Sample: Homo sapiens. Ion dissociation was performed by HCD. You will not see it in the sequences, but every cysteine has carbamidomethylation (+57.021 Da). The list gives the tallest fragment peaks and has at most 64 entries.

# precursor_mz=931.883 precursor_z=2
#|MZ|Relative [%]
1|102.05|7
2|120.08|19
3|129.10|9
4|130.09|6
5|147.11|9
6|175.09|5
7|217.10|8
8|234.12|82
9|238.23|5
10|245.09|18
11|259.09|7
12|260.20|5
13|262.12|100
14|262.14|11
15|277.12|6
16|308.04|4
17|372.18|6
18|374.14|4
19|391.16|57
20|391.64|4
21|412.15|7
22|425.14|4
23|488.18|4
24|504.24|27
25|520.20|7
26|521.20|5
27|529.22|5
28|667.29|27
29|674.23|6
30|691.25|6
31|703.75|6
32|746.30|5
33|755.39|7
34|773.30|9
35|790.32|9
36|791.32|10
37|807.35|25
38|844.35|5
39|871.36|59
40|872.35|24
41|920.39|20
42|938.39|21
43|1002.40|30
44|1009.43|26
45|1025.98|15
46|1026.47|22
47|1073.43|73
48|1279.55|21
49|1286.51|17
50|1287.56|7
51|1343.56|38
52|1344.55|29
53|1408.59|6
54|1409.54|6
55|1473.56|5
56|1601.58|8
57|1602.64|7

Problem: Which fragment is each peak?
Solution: [(147.11, "y1 +K"), (262.14, "y2 +D"), (504.24, "y4 +NQ"), (667.29, "y5 +Y"), (871.36, "y7 +GM(ox)"), (1002.40, "y8 +M"), (1073.43, "y9 +A"), (1343.56, "y13"), (262.12, "b2 +NF"), (391.16, "b3 +E"), (520.20, "b4 +E"), (691.25, "b7 +GGG"), (790.32, "b8 +V"), (1473.56, "b14"), (129.10, "y1-H2O"), (130.09, "y1-NH3"), (372.18, "y3-H2O"), (807.35, "y7-CH4SO"), (938.39, "y8-CH4SO"), (245.09, "b2-NH3"), (374.14, "b3-NH3"), (674.23, "b7-NH3"), (773.30, "b8-NH3"), (844.35, "b9-NH3"), (234.12, "a2"), (259.09, "int(EE)"), (277.12, "int(FE)"), (425.14, "int(M(ox)YN)"), (521.20, "int(YNQD)"), (102.05, "imm. E"), (120.08, "imm. F")]

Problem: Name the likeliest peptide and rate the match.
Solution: NFEEGGGVAMGM(ox)YNQDK
Confidence: very strong